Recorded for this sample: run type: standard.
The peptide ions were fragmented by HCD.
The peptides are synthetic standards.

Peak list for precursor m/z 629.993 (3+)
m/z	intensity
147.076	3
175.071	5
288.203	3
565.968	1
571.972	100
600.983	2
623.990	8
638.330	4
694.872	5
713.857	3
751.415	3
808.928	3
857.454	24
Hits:
#1 SSPDLLSDVSKQVEDLR	0.90
Modified residues: none
Theoretical neutral mass: 1886.9585 Da
Explained intensity: 98%
Backbone bonds with an ion: 7 of 16
Measured neutral mass: 1886.957 Da
Order not fixed by the main ion series: S7-D15, L16-R17
Peak assignments:
mz,ion
147.08,a_2
175.07,b_2
288.20,y_2
571.97,y_15^3
600.98,y_16^3
623.99,prec-H2O^3
638.33,y_11^2
694.87,y_12^2
751.42,y_13^2
808.93,y_14^2
857.45,y_15^2